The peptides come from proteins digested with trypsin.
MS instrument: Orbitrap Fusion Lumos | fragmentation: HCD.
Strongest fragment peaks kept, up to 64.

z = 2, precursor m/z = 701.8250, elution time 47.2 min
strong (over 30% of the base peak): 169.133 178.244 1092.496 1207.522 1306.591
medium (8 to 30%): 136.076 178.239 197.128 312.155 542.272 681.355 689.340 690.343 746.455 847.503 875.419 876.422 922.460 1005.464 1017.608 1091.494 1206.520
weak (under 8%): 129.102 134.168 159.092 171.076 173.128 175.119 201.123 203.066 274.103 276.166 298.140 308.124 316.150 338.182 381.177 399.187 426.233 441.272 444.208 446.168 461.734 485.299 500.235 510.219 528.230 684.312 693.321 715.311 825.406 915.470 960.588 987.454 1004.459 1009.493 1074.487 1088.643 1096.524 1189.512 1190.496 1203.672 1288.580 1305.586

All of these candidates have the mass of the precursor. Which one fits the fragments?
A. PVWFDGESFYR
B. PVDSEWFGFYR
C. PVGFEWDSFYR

Answer: B
Looking at matched b and y ions, we get 5 for A, 13 for B and 5 for C.

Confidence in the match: very strong
Ion assignments:
169.133  a2
1206.520  y9
312.155  b3
197.128  b2
875.419  y6
136.076  imm(Y)
1091.494  y8
689.340  y5
542.272  y4
175.119  y1
399.187  b4
528.230  b5
1004.459  y7
1305.586  y10
381.177  b4-H2O
338.182  y2
510.219  b5-H2O
159.092  imm(W)
500.235  a5